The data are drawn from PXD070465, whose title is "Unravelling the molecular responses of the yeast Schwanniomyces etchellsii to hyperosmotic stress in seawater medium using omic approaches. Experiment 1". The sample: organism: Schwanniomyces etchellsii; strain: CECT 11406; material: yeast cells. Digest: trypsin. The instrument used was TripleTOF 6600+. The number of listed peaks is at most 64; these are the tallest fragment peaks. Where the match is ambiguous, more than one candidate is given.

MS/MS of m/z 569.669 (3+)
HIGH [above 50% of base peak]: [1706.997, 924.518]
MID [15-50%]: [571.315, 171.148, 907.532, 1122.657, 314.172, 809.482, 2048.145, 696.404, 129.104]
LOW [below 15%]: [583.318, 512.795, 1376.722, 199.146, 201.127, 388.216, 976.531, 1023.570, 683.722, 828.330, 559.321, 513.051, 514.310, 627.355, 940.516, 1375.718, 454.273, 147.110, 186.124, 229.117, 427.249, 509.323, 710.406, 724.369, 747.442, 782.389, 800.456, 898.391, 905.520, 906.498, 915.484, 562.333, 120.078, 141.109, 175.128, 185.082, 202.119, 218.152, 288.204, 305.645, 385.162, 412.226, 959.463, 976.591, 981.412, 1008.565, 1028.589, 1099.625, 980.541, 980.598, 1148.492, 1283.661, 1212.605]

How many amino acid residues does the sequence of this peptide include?
Residue count: 16.

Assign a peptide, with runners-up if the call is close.
- GRPLAIALDTKGPEIR, confident

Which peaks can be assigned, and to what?
- 288.204: y2 +IR
- 571.315: y5 +GPE
- 800.456: y7 +TK
- 915.484: y8 +D
- 1028.589: y9 +L
- 1099.625: y10 +A
- 747.442: y14++
- 907.532: b9
- 454.273: b9++
- 1008.565: b10 +T
- 710.406: b14++
- 1706.997: precursor

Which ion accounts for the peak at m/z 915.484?
What appears at m/z 915.484 is y8, namely the last 8 residues (DTKGPEIR), charge 1+.

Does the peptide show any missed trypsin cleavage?
After K11; 1 in total.